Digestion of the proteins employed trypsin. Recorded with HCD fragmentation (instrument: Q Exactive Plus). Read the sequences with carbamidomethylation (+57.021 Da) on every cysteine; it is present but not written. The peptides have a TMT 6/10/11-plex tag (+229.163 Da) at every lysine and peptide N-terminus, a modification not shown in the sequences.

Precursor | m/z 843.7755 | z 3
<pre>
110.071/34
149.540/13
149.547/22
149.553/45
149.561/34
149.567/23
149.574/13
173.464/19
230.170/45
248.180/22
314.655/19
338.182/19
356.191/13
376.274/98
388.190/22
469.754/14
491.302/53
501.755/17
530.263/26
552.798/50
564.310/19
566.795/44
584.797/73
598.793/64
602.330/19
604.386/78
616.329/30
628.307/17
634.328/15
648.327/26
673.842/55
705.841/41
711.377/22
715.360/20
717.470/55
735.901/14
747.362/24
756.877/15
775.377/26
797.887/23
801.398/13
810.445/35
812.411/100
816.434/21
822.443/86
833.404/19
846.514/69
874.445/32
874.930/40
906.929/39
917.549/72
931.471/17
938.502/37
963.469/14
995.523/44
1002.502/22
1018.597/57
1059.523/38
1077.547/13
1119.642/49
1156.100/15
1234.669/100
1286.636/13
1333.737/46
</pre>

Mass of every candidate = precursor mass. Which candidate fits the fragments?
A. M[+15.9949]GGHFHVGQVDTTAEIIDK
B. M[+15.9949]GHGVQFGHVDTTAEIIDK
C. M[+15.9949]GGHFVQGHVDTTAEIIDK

C fits best. Matched b and y ions by option: 20 for A, 23 for B and 25 for C.

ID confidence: near certain, 99%
Peak identities:
* 1234.67 = y9
* 376.27 = y1
* 822.44 = p-CH4SO+++
* 604.39 = y3
* 917.55 = y6
* 846.51 = y5
* 598.79 = b9++
* 1018.60 = y7
* 717.47 = y4
* 491.30 = y2
* 1119.64 = y8
* 1333.74 = y10
* 230.17 = whole tag
* 995.52 = b8-CH4SO
* 705.84 = b11++
* 906.93 = b15++
* 1059.52 = b8
* 938.50 = b7-CH4SO
* 810.45 = b6-CH4SO
* 110.07 = imm H
* 874.45 = b6
* 775.38 = b5
* 530.26 = b8++
* 648.33 = b10++
* 747.36 = b12-H2O++
* 797.89 = b13-H2O++
* 1002.50 = b7
* 711.38 = b5-CH4SO
* 388.19 = b5++
* 564.31 = b4-CH4SO
* 833.40 = b14-H2O++
* 314.66 = b4++
* 501.76 = b7++
* 628.31 = b4
* 963.47 = b16++
* 735.90 = y11++